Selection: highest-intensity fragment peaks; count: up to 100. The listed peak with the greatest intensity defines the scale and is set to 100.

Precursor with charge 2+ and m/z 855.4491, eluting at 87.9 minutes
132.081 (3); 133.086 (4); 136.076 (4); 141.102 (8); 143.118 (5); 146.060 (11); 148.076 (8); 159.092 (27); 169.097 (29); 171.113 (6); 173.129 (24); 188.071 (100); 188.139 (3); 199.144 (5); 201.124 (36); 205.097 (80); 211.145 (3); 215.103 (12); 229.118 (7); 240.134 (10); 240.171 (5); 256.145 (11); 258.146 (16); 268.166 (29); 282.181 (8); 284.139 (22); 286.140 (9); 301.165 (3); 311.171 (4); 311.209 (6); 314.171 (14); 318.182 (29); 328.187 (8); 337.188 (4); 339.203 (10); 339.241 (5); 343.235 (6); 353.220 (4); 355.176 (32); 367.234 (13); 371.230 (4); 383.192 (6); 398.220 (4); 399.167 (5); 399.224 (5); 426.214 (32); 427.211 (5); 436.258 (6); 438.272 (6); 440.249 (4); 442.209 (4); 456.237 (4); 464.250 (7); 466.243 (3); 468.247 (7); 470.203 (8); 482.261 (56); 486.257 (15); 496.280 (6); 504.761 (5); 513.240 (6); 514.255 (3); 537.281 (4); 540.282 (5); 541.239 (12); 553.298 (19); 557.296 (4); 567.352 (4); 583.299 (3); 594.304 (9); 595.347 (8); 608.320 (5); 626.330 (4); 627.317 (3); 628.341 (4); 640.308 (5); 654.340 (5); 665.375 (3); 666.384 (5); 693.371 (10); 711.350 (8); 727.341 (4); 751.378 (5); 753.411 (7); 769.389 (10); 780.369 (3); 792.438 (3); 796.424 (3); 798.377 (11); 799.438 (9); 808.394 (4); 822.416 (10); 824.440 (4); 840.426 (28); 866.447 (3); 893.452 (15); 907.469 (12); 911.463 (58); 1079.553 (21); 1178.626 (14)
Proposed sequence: SLGLDPWAAPAVVDLW - 99%
Modified residues: none | Chemical formula: C82H120N18O22 | Calculated monoisotopic mass: 1708.8825 Da | Bonds covered: 11 of 15
Ion assignments:
159.092: imm(W)
173.129: a2
201.124: b2
205.097: y1
240.134: b3-18
258.146: b3
268.166: int PAV
286.140: int GLD
311.171: int AAPA
314.171: int VVD
318.182: y2
328.187: int VDL
339.203: int APAV
343.235: a4
353.220: b4-18
355.176: int PWA
367.234: int PAVV
371.230: b4
383.192: int GLDP
399.167: int DPW
399.224: int LGLD
426.214: int PWAA
468.247: b5-18
470.203: int DPWA
482.261: int PAVVD
486.257: b5
594.304: int PWAAPA
595.347: int PAVVDL
751.378: b7-18
769.389: b7
799.438: y7
822.416: b8-18
840.426: b8
893.452: b9-18
911.463: b9
1079.553: b11
1178.626: b12

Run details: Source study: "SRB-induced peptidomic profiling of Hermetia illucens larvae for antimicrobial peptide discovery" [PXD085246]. The specimen is from Hermetia illucens. Sample conditions: material: whole larvae; time: fifth-instar larvae, 24 h after challenge; treatment: untreated control; extract: 8 M urea lysate, ultrafiltration filtrate (peptides). There was no protease digestion in this experiment. Data were collected with HCD fragmentation on Q Exactive HF-X.